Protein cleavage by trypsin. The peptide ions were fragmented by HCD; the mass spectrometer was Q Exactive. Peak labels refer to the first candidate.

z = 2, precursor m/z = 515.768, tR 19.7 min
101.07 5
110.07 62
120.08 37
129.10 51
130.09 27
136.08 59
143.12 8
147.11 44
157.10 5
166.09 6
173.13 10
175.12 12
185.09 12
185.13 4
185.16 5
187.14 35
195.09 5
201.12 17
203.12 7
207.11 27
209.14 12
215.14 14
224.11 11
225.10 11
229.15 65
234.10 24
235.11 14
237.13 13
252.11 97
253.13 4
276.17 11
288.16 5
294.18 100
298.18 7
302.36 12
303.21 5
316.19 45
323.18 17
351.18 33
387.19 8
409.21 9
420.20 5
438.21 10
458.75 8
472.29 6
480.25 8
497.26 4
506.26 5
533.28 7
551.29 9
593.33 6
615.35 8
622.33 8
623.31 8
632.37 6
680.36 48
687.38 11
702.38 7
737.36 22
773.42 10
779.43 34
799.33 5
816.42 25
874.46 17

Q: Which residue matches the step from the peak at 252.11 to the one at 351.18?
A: The separation is 99.07, consistent with valine (V) at residue mass 99.07.

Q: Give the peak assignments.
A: y1 +K (147.11); y2 +F (294.18); y3 +D (409.21); y4 +A (480.25); y5 +L (593.33); y6 +S (680.36); y7 +V (779.43); y8²⁺ +H (458.75); b3 +GGH (252.11); b4 +V (351.18); b5 +S (438.21); b6 +L (551.29); b7 +A (622.33); b8 +D (737.36); y1-H2O (129.10); y1-NH3 (130.09); y2-H2O (276.17); b3-H2O (234.10); b5-H2O (420.20); b6-H2O (533.28); a3 (224.11); a4 (323.18); int(SL-CO) (173.13); int(LA) (185.13); int(GH) (195.09); int(SL) (201.12); int(HV-CO) (209.14); int(HV) (237.13); int(SLAD) (387.19); imm H (110.07); imm F (120.08)

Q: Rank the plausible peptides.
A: GGHVSLADFK [0.99]

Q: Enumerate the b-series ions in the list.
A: b3, b4, b5, b6, b7 and b8.

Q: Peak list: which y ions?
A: y1, y2, y3, y4, y5, y6, y7 and y8.

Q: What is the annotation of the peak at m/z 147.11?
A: m/z 147.11: y1, the last residue (K), charge 1+.